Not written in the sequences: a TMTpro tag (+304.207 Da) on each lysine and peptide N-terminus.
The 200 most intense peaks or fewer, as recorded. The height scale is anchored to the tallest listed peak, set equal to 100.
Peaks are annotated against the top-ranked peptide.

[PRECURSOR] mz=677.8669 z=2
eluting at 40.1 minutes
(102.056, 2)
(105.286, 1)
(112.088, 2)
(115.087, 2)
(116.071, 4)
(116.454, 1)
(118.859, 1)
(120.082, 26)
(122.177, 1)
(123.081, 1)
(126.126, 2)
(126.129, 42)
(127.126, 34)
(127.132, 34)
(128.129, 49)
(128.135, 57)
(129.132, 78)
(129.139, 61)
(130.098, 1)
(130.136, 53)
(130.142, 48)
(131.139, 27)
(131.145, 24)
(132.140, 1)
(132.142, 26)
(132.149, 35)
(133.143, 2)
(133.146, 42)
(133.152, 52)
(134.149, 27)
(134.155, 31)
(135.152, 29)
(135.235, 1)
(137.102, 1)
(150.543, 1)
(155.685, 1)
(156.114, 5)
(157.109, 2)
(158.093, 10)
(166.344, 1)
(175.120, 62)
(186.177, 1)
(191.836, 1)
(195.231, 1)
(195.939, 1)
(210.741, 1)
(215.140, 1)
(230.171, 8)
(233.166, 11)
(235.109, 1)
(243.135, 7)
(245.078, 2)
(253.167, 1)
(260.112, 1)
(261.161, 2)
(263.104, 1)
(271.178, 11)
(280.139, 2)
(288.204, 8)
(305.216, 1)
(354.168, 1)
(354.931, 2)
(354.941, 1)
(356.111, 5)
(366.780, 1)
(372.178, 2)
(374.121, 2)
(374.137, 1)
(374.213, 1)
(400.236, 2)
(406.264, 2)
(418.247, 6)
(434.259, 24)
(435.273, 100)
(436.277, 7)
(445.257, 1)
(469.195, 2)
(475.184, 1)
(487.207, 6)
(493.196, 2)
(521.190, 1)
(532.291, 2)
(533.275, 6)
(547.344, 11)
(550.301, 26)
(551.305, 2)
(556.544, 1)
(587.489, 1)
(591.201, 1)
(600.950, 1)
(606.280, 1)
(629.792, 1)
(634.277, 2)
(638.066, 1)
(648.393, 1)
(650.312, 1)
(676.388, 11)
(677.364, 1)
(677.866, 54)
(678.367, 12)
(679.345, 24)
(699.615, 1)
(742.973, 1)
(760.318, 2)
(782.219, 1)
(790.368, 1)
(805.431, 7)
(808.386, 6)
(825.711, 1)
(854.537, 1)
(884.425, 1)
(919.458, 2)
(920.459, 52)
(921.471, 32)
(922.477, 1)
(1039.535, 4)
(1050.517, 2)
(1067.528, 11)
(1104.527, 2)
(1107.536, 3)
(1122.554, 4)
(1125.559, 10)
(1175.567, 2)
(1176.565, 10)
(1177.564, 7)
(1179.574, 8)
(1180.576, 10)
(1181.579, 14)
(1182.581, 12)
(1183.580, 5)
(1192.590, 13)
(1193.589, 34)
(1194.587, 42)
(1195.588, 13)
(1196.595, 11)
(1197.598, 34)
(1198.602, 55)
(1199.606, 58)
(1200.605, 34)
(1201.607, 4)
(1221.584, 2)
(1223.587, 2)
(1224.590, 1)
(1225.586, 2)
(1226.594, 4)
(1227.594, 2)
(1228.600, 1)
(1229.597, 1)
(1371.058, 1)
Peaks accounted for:
  435.273 y3
  129.132 tag reporter
  175.120 y1
  129.139 tag reporter
  128.135 tag reporter
  677.866 prec++
  130.136 tag reporter
  133.152 tag reporter
  920.459 b5
  128.129 tag reporter
  130.142 tag reporter
  126.129 tag reporter
  133.146 tag reporter
  132.149 tag reporter
  127.132 tag reporter
  127.126 tag reporter
  134.155 tag reporter
  135.152 tag reporter
  131.139 tag reporter
  134.149 tag reporter
  120.082 imm F
  550.301 y4
  132.142 tag reporter
  434.259 b1
  131.145 tag reporter
  678.367 prec++ isotope
  233.166 internal FI-CO
  271.178 y2-NH3
  547.344 b2
  1067.528 b6
  158.093 y1-NH3
  288.204 y2
  436.277 y3 isotope
  243.135 internal LE
  805.431 b4
  533.275 y4-NH3
  808.386 y6
  487.207 internal LEED
  418.247 y3-NH3
  356.111 internal EED-H2O
  1039.535 a6
  102.056 imm E
  406.264 a1
  245.078 internal ED
  372.178 internal LEE
  261.161 internal FI
  126.126 tag reporter
  112.088 imm R-NH3
  374.121 internal EED
  133.143 tag reporter
  551.305 y4 isotope
  157.109 y1-H2O
  532.291 y4-H2O
  132.140 tag reporter
  235.109 internal DF-CO
  521.190 internal EEDF
  648.393 a3
  263.104 internal DF
  215.140 internal LE-CO
  354.168 internal LEE-H2O
  305.216 intact tag
Possible identities: {"ELEEDFIR": 0.99}
Calculated monoisotopic mass: 1353.7101 Da
Matched intensity: 70%
Bond coverage: 6 of 7
Protein: Coactosin-like protein (Cotl1, Q9CQI6)
Location: 119-126
Organism: Mus musculus
Residues the ladder does not order: none

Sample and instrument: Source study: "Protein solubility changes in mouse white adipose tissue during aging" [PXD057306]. Sampled organism(s): Mus musculus. The sample: run type: fraction series; material: white adipose tissue; fraction: basic pH reverse phase fraction 12. The proteins had been digested by trypsin. Fragmentation: HCD; instrument: Q Exactive HF.